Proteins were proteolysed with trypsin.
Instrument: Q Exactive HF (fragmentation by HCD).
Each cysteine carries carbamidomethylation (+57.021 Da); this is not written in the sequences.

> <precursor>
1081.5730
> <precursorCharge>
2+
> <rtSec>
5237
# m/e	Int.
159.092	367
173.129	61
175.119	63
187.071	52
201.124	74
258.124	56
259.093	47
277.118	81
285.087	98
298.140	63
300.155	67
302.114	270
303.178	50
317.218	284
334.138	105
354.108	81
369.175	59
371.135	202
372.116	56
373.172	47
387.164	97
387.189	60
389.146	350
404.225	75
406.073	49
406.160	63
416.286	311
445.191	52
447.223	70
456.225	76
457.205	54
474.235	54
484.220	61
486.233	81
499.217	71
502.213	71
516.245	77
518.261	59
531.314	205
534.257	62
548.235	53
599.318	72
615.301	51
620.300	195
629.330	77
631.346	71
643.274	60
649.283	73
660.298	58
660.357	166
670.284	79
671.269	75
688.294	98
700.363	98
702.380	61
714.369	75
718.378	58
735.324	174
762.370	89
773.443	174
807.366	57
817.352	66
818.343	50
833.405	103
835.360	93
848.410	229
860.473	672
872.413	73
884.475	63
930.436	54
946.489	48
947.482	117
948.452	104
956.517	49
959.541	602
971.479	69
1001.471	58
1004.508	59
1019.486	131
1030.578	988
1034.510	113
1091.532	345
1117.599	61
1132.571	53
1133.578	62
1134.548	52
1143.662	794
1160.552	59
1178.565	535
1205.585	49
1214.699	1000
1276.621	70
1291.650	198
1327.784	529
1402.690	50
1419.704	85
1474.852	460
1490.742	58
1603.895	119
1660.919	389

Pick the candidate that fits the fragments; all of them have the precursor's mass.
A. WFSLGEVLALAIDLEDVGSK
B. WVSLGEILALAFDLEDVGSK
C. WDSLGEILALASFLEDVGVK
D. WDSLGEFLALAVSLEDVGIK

(D)

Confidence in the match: firm, 99%
Interpreted peaks: 1214.699: y12+; 1030.578: y10+; 1143.662: y11+; 860.473: y8+; 959.541: y9+; 1327.784: y13+; 1474.852: y14+; 1660.919: y16+; 159.092: Imm-W; 389.146: b3+; 416.286: y4+; 317.218: y3+; 302.114: b2+; 531.314: y5+; 371.135: b3-H2O+; 773.443: y7+; 660.357: y6+; 1019.486: b9+; 1603.895: y15+; 334.138: int. GEF; 948.452: b8+; 688.294: b6+; 835.360: b7+; 277.118: int. EF; 670.284: b6-H2O+; 201.124: int. SL; 447.223: int. LGEF; 300.155: int. LGE; 817.352: b7-H2O+; 1133.578: b10+ M+1; 484.220: b4-H2O+; 173.129: int. SL-CO; 387.189: int. SLGE; 1001.471: b9-H2O+; 660.298: a6+; 807.366: a7+; 930.436: b8-H2O+; 1132.571: b10+; 445.191: int. SLED; 187.071: int. GE; 373.172: int. DSLG